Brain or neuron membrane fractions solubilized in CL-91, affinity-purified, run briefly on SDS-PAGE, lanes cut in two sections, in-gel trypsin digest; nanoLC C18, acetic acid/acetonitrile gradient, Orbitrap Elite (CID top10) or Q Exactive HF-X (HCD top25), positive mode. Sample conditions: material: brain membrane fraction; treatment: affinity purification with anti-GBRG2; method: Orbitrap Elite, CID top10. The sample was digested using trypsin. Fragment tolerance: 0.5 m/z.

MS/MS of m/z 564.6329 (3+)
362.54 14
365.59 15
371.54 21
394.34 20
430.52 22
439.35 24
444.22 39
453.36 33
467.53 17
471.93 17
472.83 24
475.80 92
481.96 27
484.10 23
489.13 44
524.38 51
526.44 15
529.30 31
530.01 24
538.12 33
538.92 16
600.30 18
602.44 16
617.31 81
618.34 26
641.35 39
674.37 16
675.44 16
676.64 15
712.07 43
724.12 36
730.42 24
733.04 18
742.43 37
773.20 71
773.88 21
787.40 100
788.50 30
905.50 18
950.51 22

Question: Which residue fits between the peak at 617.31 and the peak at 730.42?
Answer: The two peaks differ by 113.11; this matches leucine or isoleucine (L/I), residue mass 113.08.

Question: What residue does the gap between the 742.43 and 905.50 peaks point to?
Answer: The two peaks differ by 163.07; this matches tyrosine (Y), residue mass 163.06.

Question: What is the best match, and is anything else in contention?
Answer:
* IRQGWTYGIQQDVK, probability 99%

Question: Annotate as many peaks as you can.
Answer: 394.34 = y7++ | 453.36 = b7++ | 472.83 = b8-H2O++ | 475.80 = y8++ | 481.96 = b8++ | 489.13 = y4 | 526.44 = y9++ | 529.30 = b9-H2O++ | 538.12 = b9++ | 600.30 = y5-NH3 | 602.44 = b10++ | 617.31 = y5 | 618.34 = y5 isotope | 641.35 = b5 | 712.07 = y12++ | 724.12 = b12++ | 730.42 = y6 | 742.43 = b6 | 773.20 = b13++ | 787.40 = y7 | 788.50 = y7 isotope | 905.50 = b7 | 950.51 = y8

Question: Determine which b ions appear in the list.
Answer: b5, b6, b7, b8, b9, b10, b12 and b13.